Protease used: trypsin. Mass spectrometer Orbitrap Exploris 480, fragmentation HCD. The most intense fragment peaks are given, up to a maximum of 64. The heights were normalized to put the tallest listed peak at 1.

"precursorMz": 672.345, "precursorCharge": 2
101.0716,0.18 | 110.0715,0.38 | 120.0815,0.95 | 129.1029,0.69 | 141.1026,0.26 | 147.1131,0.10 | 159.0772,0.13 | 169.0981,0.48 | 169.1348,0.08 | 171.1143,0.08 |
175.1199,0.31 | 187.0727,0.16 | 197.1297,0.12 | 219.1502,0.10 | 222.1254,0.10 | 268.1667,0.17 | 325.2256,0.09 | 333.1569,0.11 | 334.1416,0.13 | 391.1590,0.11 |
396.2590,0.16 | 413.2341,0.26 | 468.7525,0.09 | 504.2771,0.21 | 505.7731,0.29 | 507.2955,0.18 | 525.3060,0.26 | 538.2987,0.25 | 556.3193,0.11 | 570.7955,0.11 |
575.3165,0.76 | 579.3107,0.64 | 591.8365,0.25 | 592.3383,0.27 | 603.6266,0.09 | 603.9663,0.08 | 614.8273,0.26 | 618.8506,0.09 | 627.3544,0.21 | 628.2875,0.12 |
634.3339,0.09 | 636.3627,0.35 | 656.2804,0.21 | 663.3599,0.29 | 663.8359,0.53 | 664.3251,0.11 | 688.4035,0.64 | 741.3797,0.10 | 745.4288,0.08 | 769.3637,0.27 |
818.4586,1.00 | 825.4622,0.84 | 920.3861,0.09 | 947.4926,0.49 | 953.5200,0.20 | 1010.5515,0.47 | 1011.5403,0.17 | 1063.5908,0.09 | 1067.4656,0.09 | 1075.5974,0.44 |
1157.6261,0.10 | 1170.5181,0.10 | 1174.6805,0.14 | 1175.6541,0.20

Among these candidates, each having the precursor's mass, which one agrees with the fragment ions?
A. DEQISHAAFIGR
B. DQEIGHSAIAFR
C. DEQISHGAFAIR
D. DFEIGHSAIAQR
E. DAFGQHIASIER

Choice E (DAFGQHIASIER). The matched b and y ions number 2 for A, 2 for B, 2 for C, 2 for D and 17 for E.

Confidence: 99%
Annotation:
175.1199: y1
504.2771: y4
575.3165: y5
688.4035: y6
825.4622: y7
413.2341: y7^2
953.5200: y8
1010.5515: y9
505.7731: y9^2
1157.6261: y10
579.3107: y10^2
614.8273: y11^2
187.0727: b2
334.1416: b3
391.1590: b4
656.2804: b6
769.3637: b7
468.7525: y8-17^2
570.7955: y10-17^2
159.0772: a2
628.2875: a6
663.8359: parent-17^2
333.1569: internal-FGQ
101.0716: imm Q
110.0715: imm H
120.0815: imm F